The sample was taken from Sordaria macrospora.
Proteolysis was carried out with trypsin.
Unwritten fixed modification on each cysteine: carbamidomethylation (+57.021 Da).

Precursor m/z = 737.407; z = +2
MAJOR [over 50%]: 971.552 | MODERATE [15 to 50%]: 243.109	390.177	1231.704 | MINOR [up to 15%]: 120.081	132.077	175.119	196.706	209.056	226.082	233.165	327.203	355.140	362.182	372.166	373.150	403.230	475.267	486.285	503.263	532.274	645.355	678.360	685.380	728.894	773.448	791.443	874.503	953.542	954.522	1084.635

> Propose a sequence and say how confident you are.
NQFIPTKLEVER
Confidence: 99%

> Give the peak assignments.
120.081: imm. F | 175.119: y1 | 226.082: b2-NH3 | 243.109: b2 | 327.203: internal PTK | 362.182: a3 | 372.166: b3-H2O | 373.150: b3-NH3 | 390.177: b3 | 403.230: y3 | 475.267: a4 | 486.285: y8^2 | 503.263: b4 | 532.274: y4 | 645.355: y5 | 728.894: prec-NH3^2 | 773.448: y6 | 874.503: y7 | 953.542: y8-H2O | 954.522: y8-NH3 | 971.552: y8 | 1084.635: y9 | 1231.704: y10

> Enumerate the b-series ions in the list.
b2, b3 and b4.